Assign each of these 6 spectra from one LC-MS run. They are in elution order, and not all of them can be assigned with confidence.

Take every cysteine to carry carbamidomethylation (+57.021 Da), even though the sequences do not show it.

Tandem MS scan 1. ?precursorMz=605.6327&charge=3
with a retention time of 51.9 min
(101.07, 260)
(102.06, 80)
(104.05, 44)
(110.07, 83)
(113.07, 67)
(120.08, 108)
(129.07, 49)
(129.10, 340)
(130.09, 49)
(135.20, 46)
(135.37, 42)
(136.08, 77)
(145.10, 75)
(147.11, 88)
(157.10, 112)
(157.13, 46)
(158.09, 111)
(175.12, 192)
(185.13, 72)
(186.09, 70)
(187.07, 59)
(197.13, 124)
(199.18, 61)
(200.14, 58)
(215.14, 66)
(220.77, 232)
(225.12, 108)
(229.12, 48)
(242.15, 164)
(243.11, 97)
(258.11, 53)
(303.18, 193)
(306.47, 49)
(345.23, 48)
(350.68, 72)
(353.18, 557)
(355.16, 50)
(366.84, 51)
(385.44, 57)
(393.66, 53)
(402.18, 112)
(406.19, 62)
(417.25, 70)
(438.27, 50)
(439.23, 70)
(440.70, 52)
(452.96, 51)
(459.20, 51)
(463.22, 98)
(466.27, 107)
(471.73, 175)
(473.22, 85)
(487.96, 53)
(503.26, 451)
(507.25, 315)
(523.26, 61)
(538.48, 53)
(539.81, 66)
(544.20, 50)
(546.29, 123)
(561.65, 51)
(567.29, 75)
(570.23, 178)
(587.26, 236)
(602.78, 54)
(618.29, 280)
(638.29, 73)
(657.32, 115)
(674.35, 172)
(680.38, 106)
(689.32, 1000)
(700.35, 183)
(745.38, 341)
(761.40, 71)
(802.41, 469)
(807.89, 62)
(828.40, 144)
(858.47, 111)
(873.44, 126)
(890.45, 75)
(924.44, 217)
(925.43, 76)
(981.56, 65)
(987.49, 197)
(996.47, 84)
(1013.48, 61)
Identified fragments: [(175.12, "y1 +R"), (303.18, "y2 +Q"), (503.26, "y4 +AE"), (618.29, "y5 +D"), (689.32, "y6 +A"), (802.41, "y7 +I"), (873.44, "y8 +A"), (157.10, "b1 +(+27.99)-K"), (471.73, "b8^2"), (1013.48, "b9 +A"), (507.25, "b9^2"), (158.09, "y1-NH3"), (924.44, "b8-H2O"), (463.22, "b8-NH3^2"), (996.47, "b9-NH3"), (129.10, "a1"), (258.11, "internal ADA"), (459.20, "internal CANL"), (101.07, "Q immonium"), (102.06, "E immonium")]
Top candidate: (+27.99)-KQCANLQAAIADAEQR
Confidence: 70%

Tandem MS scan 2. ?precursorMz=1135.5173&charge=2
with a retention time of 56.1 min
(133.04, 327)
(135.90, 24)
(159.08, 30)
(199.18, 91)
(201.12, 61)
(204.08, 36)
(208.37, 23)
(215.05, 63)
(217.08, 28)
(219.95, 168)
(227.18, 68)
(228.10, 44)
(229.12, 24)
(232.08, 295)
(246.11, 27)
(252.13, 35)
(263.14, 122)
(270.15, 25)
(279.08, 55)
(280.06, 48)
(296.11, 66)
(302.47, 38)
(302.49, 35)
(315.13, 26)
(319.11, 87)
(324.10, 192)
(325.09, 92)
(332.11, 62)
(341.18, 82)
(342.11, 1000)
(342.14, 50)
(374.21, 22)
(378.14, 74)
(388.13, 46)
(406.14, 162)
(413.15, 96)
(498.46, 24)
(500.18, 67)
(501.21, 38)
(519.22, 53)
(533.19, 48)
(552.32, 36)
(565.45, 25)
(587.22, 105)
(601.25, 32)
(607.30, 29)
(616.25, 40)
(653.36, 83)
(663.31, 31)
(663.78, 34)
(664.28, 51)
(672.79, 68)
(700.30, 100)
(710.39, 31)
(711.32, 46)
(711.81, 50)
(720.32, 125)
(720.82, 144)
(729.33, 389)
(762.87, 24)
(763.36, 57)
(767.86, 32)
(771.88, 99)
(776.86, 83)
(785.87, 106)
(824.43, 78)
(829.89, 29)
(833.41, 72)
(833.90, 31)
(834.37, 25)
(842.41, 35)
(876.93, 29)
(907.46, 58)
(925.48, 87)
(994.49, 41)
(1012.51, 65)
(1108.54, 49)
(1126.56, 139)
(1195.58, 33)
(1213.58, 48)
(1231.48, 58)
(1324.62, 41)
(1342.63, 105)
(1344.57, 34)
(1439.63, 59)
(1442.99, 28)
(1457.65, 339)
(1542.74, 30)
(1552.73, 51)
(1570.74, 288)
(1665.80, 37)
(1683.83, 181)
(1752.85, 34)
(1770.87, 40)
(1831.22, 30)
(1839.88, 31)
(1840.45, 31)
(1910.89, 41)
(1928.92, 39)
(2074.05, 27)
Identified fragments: [(342.11, "y2 +CY"), (413.15, "y3 +A"), (500.18, "y4 +S"), (587.22, "y5 +S"), (700.30, "y6 +L"), (227.18, "b2 +LL"), (552.32, "b5 +TSH"), (653.36, "b6 +T"), (710.39, "b7 +G"), (824.43, "b8 +N"), (925.48, "b9 +T"), (1012.51, "b10 +S"), (1126.56, "b11 +N"), (1213.58, "b12 +S"), (607.30, "b12^2"), (1342.63, "b13 +E"), (1457.65, "b14 +D"), (729.33, "b14^2"), (1570.74, "b15 +I"), (785.87, "b15^2"), (1683.83, "b16 +L"), (842.41, "b16^2"), (1770.87, "b17 +S"), (1928.92, "b19 +SA"), (324.10, "y2-H2O"), (907.46, "b9-H2O"), (994.49, "b10-H2O"), (1108.54, "b11-H2O"), (1324.62, "b13-H2O"), (663.31, "b13-NH3^2"), (1439.63, "b14-H2O"), (720.32, "b14-H2O^2"), (720.82, "b14-NH3^2"), (1552.73, "b15-H2O"), (776.86, "b15-H2O^2"), (1665.80, "b16-H2O"), (833.41, "b16-H2O^2"), (833.90, "b16-NH3^2"), (1752.85, "b17-H2O"), (876.93, "b17-H2O^2"), (1839.88, "b18-H2O"), (199.18, "a2"), (1542.74, "a15"), (159.08, "internal TG"), (201.12, "internal LS"), (204.08, "internal AC-CO"), (217.08, "internal SE"), (228.10, "internal SSA-H2O"), (229.12, "internal DI"), (232.08, "internal AC"), (246.11, "internal SSA"), (319.11, "internal SAC"), (332.11, "internal SED"), (406.14, "internal SSAC"), (133.04, "C(cam) immonium")]
Top candidate: LLTSHTGNTSNSEDILSSACY
Confidence: 99%
Calculated monoisotopic mass: 2269.0169 Da
Precursor mass error: +1.4 ppm

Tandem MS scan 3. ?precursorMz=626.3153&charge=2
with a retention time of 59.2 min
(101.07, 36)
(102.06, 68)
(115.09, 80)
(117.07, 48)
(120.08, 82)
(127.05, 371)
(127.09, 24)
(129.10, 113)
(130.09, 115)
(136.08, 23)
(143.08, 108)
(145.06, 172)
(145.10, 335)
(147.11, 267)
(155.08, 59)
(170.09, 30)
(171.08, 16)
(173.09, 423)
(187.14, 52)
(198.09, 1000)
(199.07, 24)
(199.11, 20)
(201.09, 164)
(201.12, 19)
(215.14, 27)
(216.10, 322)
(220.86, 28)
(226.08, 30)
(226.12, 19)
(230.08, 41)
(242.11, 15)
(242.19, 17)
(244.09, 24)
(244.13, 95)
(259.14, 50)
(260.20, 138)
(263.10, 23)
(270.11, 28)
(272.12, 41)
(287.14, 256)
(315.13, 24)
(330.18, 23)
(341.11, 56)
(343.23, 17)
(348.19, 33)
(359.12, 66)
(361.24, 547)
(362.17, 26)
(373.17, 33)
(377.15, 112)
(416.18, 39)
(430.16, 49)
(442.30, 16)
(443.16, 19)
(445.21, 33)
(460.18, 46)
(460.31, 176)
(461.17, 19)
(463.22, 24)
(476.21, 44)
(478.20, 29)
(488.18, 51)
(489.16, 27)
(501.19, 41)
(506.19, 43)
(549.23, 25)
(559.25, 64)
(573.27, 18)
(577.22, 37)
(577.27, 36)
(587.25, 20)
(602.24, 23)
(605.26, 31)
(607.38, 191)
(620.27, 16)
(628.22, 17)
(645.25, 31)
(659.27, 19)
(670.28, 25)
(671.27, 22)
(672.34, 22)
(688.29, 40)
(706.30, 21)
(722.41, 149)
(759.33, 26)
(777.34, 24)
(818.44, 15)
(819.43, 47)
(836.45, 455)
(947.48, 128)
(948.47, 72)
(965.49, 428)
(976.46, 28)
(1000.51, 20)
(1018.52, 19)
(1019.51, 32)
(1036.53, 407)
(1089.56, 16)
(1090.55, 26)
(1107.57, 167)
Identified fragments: [(147.11, "y1 +K"), (260.20, "y2 +L"), (361.24, "y3 +T"), (460.31, "y4 +V"), (607.38, "y5 +F"), (722.41, "y6 +D"), (836.45, "y7 +N"), (965.49, "y8 +E"), (1036.53, "y9 +A"), (1107.57, "y10 +A"), (145.06, "b1 +(+43.01)-T"), (216.10, "b2 +A"), (287.14, "b3 +A"), (416.18, "b4 +E"), (645.25, "b6 +ND"), (129.10, "y1-H2O"), (130.09, "y1-NH3"), (242.19, "y2-H2O"), (343.23, "y3-H2O"), (442.30, "y4-H2O"), (818.44, "y7-H2O"), (819.43, "y7-NH3"), (947.48, "y8-H2O"), (948.47, "y8-NH3"), (1018.52, "y9-H2O"), (1019.51, "y9-NH3"), (1089.56, "y10-H2O"), (1090.55, "y10-NH3"), (198.09, "b2-H2O"), (628.22, "b6-NH3"), (117.07, "a1"), (259.14, "a3"), (115.09, "internal AA-CO"), (143.08, "internal AA"), (173.09, "internal AE-CO"), (187.14, "internal TL-CO"), (201.09, "internal AE"), (201.12, "internal VT"), (215.14, "internal TL"), (226.08, "internal EN-H2O"), (230.08, "internal ND"), (244.09, "internal EN"), (263.10, "internal DF"), (272.12, "internal AAE"), (315.13, "internal AEN"), (330.18, "internal FVT-H2O"), (341.11, "internal END-H2O"), (348.19, "internal FVT"), (359.12, "internal END"), (362.17, "internal DFV"), (377.15, "internal NDF"), (430.16, "internal AEND"), (463.22, "internal DFVT"), (476.21, "internal NDFV"), (506.19, "internal ENDF"), (102.06, "E immonium"), (120.08, "F immonium")]
Top candidate: (+43.01)-TAAENDFVTLK
Confidence: 80%

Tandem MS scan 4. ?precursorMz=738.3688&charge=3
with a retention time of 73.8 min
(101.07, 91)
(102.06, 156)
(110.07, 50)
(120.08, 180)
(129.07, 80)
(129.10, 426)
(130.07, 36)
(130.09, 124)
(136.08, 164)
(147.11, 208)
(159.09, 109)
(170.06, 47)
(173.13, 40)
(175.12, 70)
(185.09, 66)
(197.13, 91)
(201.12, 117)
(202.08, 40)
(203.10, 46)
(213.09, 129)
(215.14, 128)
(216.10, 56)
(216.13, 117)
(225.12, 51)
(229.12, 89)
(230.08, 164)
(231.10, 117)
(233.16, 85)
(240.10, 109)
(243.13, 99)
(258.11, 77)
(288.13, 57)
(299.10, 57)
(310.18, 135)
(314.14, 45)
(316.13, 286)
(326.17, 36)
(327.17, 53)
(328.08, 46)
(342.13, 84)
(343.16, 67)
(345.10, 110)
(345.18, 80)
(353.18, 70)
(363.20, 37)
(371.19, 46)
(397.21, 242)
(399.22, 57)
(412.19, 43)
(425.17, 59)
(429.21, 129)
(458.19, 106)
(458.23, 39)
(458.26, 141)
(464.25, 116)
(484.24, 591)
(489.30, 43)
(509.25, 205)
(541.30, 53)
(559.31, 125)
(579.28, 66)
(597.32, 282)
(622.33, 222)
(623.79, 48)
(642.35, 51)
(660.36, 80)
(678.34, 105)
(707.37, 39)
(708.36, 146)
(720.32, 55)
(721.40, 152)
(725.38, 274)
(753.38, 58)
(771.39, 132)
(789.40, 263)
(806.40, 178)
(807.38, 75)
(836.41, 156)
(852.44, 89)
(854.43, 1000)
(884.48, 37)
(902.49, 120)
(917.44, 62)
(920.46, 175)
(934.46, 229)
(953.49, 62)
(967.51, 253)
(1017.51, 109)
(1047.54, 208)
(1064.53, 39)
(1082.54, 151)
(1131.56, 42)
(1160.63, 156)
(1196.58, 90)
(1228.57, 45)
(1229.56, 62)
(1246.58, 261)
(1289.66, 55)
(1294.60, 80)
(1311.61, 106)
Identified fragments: [(147.11, "y1 +K"), (310.18, "y2 +Y"), (397.21, "y3 +S"), (484.24, "y4 +S"), (597.32, "y5 +I"), (725.38, "y6 +Q"), (363.20, "y6^2"), (854.43, "y7 +E"), (967.51, "y8 +I"), (1082.54, "y9 +N(+0.98)"), (1196.58, "y10 +N"), (1311.61, "y11 +D"), (216.13, "b2 +SK"), (345.18, "b3 +E"), (458.26, "b4 +L"), (559.31, "b5 +T"), (660.36, "b6 +T"), (789.40, "b7 +E"), (902.49, "b8 +I"), (1017.51, "b9 +D"), (1131.56, "b10 +N"), (1246.58, "b11 +N(+0.98)"), (623.79, "b11^2"), (129.10, "y1-H2O"), (130.09, "y1-NH3"), (707.37, "y6-H2O"), (708.36, "y6-NH3"), (836.41, "y7-H2O"), (1064.53, "y9-H2O"), (327.17, "b3-H2O"), (541.30, "b5-H2O"), (642.35, "b6-H2O"), (771.39, "b7-H2O"), (884.48, "b8-H2O"), (1228.57, "b11-H2O"), (1229.56, "b11-NH3"), (173.13, "internal IS-CO"), (185.09, "internal TT-H2O"), (197.13, "internal LT-H2O"), (201.12, "internal IS"), (202.08, "internal DN-CO"), (203.10, "internal TT"), (213.09, "internal TE-H2O"), (215.14, "internal LT"), (225.12, "internal EL-H2O"), (229.12, "internal ID"), (230.08, "internal DN"), (231.10, "internal TE"), (240.10, "internal EQ-H2O"), (243.13, "internal EL"), (258.11, "internal EQ"), (343.16, "internal IDN"), (345.10, "internal DNN(+0.98)"), (353.18, "internal IEQ-H2O"), (371.19, "internal IEQ"), (458.19, "internal IDNN(+0.98)"), (458.23, "internal EQIS"), (101.07, "Q immonium"), (102.06, "E immonium"), (136.08, "Y immonium")]
Top candidate: SKELTTEIDNN(+0.98)IEQISSYK
Confidence: 95%
Calculated monoisotopic mass: 2212.0747 Da
Precursor mass error: +4.5 ppm

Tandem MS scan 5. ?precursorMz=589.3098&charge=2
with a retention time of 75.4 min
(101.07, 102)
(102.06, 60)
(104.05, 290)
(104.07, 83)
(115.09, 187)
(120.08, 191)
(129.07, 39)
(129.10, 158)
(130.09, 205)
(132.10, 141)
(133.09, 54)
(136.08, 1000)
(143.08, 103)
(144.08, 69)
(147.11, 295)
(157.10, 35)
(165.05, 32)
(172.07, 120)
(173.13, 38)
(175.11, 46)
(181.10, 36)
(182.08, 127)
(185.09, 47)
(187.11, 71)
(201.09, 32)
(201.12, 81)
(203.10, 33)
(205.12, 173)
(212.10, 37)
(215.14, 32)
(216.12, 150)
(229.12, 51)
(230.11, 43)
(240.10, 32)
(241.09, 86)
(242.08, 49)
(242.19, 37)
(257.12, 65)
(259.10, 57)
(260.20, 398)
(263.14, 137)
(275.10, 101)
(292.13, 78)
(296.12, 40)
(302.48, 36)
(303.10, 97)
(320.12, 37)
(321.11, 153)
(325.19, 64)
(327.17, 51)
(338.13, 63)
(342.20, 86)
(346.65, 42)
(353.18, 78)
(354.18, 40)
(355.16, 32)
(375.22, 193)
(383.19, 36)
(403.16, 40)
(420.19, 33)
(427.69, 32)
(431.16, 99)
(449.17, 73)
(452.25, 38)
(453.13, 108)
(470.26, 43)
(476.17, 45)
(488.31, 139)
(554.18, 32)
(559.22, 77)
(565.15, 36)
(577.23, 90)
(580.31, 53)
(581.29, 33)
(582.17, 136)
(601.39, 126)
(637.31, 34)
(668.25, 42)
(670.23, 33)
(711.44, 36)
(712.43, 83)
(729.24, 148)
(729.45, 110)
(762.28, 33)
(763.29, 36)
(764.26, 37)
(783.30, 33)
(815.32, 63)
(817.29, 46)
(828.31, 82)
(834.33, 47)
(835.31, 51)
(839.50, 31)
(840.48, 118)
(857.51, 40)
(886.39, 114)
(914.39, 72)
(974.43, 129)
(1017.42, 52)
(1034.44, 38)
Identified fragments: [(147.11, "y1 +K"), (260.20, "y2 +L"), (488.31, "y4 +VE"), (601.39, "y5 +I"), (729.45, "y6 +Q"), (857.51, "y7 +Q"), (321.11, "b2 +(+27.99)-YE"), (449.17, "b3 +Q"), (577.23, "b4 +Q"), (129.10, "y1-H2O"), (130.09, "y1-NH3"), (242.19, "y2-H2O"), (711.44, "y6-H2O"), (712.43, "y6-NH3"), (839.50, "y7-H2O"), (840.48, "y7-NH3"), (303.10, "b2-H2O"), (431.16, "b3-H2O"), (559.22, "b4-H2O"), (580.31, "precursor-H2O^2"), (342.20, "internal IVE"), (470.26, "internal QIVE"), (101.07, "Q immonium"), (102.06, "E immonium"), (136.08, "Y immonium")]
Top candidate: (+27.99)-YEQQIVELK
Confidence: 85%
Calculated monoisotopic mass: 1176.6027 Da
Precursor mass error: +2.0 ppm

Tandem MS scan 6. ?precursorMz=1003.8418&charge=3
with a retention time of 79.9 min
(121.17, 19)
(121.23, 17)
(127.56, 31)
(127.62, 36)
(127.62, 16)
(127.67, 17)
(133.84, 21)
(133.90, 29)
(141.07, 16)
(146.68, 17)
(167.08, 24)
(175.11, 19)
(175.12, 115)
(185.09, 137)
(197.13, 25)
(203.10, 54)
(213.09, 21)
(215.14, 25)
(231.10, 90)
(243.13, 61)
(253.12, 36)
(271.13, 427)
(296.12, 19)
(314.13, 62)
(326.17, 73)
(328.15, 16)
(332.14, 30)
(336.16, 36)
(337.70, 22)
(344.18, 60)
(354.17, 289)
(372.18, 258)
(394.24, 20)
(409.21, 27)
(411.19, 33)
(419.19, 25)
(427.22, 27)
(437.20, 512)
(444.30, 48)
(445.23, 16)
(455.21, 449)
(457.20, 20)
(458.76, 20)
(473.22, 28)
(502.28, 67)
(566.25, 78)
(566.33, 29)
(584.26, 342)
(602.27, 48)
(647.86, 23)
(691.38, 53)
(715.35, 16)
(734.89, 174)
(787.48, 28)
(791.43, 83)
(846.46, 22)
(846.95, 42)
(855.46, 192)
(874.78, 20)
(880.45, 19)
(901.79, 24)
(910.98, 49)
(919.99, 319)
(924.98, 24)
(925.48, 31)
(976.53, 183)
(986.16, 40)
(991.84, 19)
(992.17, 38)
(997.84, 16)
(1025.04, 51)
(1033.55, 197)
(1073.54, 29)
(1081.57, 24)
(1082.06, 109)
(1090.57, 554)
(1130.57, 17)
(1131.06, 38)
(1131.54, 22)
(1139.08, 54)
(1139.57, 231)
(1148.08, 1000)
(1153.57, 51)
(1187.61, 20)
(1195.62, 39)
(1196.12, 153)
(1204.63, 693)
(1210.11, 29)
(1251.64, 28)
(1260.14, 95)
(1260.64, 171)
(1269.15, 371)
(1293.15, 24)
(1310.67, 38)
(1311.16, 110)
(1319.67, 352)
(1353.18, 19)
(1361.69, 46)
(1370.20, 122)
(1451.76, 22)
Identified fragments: [(175.12, "y1 +R"), (444.30, "y3 +LR"), (337.70, "y5^2 +TE"), (787.48, "y6 +I"), (394.24, "y6^2"), (458.76, "y7^2 +E"), (502.28, "y8^2 +S"), (566.33, "y9^2 +K"), (647.86, "y10^2 +Y"), (691.38, "y11^2 +S"), (734.89, "y12^2 +S"), (791.43, "y13^2 +I"), (855.46, "y14^2 +Q"), (919.99, "y15^2 +E"), (976.53, "y16^2 +I"), (1033.55, "y17^2 +N"), (1090.57, "y18^2 +N"), (1148.08, "y19^2 +D"), (1204.63, "y20^2 +I"), (1269.15, "y21^2 +E"), (1319.67, "y22^2 +T"), (1370.20, "y23^2 +T"), (271.13, "b2 +(+27.99)-EL"), (372.18, "b3 +T"), (473.22, "b4 +T"), (602.27, "b5 +E"), (715.35, "b6 +I"), (1451.76, "y12-NH3"), (846.46, "y14-H2O^2"), (846.95, "y14-NH3^2"), (910.98, "y15-H2O^2"), (1025.04, "y17-NH3^2"), (1081.57, "y18-H2O^2"), (1082.06, "y18-NH3^2"), (1139.08, "y19-H2O^2"), (1139.57, "y19-NH3^2"), (1195.62, "y20-H2O^2"), (1196.12, "y20-NH3^2"), (1260.14, "y21-H2O^2"), (1260.64, "y21-NH3^2"), (1310.67, "y22-H2O^2"), (1311.16, "y22-NH3^2"), (1361.69, "y23-NH3^2"), (253.12, "b2-H2O"), (354.17, "b3-H2O"), (455.21, "b4-H2O"), (584.26, "b5-H2O"), (243.13, "a2"), (344.18, "a3"), (445.23, "a4"), (997.84, "precursor-H2O^3"), (175.11, "internal TT-CO"), (185.09, "internal TT-H2O"), (197.13, "internal LT-H2O"), (203.10, "internal TT"), (213.09, "internal TE-H2O"), (215.14, "internal LT"), (231.10, "internal TE"), (314.13, "internal TTE-H2O"), (332.14, "internal TTE"), (457.20, "internal IDNN")]
Top candidate: (+27.99)-ELTTEIDNNIEQISSYKSEITELRR
Confidence: 90%
Calculated monoisotopic mass: 3008.4938 Da
Precursor mass error: +3.2 ppm

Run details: Species of origin: Homo sapiens. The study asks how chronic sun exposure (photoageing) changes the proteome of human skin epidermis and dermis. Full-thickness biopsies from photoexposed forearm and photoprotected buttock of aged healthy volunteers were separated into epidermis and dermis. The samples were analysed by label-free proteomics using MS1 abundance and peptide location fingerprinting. Conditions of this sample: material: skin epidermis. Proteolysis was carried out with trypsin. Fragmentation by HCD; spectra measured on Q Exactive.